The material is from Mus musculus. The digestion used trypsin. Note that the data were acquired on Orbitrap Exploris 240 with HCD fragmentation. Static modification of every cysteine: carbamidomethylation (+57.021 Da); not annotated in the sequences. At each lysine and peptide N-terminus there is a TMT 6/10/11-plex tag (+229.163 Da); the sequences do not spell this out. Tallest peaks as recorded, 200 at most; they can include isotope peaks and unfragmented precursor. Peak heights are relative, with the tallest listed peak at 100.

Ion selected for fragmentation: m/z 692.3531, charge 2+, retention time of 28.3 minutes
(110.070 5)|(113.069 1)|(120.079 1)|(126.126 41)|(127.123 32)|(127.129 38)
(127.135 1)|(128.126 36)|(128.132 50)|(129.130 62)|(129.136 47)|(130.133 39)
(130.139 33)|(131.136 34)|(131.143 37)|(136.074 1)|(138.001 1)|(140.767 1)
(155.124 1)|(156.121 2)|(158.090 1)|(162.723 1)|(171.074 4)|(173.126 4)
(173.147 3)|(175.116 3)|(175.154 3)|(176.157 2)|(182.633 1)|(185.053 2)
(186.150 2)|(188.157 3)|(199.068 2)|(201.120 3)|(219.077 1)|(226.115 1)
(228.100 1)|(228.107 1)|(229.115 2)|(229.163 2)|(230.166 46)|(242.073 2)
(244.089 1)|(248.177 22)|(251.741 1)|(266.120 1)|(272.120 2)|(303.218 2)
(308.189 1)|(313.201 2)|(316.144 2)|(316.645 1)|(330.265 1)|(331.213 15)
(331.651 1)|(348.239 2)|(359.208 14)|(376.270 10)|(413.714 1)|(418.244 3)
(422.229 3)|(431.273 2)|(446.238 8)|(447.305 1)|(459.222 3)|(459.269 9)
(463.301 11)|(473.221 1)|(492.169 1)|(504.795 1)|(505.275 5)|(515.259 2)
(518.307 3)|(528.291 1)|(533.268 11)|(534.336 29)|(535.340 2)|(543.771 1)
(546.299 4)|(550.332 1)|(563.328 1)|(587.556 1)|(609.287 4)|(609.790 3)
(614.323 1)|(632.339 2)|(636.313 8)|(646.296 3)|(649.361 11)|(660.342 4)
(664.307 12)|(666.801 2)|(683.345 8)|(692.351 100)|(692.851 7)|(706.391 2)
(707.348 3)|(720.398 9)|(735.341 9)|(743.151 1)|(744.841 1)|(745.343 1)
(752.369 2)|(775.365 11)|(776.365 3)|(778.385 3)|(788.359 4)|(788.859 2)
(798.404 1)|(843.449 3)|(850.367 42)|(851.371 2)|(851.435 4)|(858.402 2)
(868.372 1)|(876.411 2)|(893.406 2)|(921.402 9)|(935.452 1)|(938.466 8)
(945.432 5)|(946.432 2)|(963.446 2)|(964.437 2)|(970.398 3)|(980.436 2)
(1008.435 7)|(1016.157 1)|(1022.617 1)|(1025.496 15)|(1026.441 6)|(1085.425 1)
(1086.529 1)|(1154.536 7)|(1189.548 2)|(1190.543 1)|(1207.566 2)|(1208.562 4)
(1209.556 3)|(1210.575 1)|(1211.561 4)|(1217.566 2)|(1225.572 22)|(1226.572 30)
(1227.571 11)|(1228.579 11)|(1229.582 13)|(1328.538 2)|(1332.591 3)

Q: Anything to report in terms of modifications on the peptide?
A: The answer is no.

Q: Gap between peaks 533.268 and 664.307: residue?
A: The residue mass of methionine (M) is 131.040, which matches the gap of 131.039.

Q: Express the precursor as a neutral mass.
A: Neutral mass: 1382.692 Da; formula: (m/z − 1.00728) × 2.

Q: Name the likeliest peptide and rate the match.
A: ESSMADASK, confident, 99%

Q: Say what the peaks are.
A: 126.126 [reporter], 127.123 [reporter], 127.129 [reporter], 127.135 [reporter], 128.126 [reporter], 128.132 [reporter], 129.130 [reporter], 129.136 [reporter], 130.133 [reporter], 130.139 [reporter], 131.136 [reporter], 131.143 [reporter], 219.077 [SM internal], 230.166 [whole tag], 331.213 [a1], 359.208 [b1], 376.270 [y1], 418.244 [a2], 446.238 [b2], 463.301 [y2], 505.275 [a3], 515.259 [b3-H2O], 533.268 [b3], 534.336 [y3], 535.340 [y3 13C], 632.339 [y4-NH3], 636.313 [a4], 646.296 [b4-H2O], 649.361 [y4], 664.307 [b4], 683.345 [precursor-H2O^2+], 692.351 [precursor^2+], 692.851 [precursor^2+ 13C], 707.348 [a5], 720.398 [y5], 735.341 [b5], 850.367 [b6], 851.371 [b6 13C], 851.435 [y6], 893.406 [a7], 921.402 [b7], 938.466 [y7], 980.436 [a8], 1008.435 [b8], 1025.496 [y8]

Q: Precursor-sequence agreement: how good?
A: The theoretical value, m/z 692.3631, yields a relative error of -14.5 ppm.

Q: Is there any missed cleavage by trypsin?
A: None present.

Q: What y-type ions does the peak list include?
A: y1, y2, y3, y4, y5, y6, y7 and y8.

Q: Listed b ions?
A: b1, b2, b3, b4, b5, b6, b7 and b8.